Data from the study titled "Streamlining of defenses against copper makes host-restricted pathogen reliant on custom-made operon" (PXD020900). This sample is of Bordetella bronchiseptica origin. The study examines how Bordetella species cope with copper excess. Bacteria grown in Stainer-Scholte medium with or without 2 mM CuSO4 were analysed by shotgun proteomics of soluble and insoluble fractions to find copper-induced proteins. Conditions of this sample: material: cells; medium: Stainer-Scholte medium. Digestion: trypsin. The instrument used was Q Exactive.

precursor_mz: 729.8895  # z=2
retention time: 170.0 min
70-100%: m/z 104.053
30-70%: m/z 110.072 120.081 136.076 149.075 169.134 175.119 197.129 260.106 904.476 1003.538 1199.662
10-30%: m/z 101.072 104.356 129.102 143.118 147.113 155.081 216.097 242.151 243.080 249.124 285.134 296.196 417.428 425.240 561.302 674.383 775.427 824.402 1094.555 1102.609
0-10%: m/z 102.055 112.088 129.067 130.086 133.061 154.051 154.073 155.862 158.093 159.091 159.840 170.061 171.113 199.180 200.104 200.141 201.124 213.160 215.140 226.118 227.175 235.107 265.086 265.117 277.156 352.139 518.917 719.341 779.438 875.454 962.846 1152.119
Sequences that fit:
1) MQPVVETLSGLER - good
Molecular formula: C62H107N17O21S | Precursor error: +6.6 ppm | Explained intensity: 41% | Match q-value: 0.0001 | From protein: Trigger factor (tig, Q7WK84) | Taxon: Bordetella bronchiseptica | Neutral mass: 1457.764 Da
Peak assignments: Imm-Q (101.072) | Imm-E (102.055) | Imm-M (104.053) | Imm-R-NH3 (112.088) | y1-NH3 (158.093) | y1 (175.119) | b2-NH3 (243.080) | b2 (260.106) | internal-PVV (296.196) | internal-PVVE (425.240) | y5 (561.302) | y6 (674.383) | y7 (775.427) | y8 (904.476) | y9 (1003.538) | y10 (1102.609) | y11 (1199.662)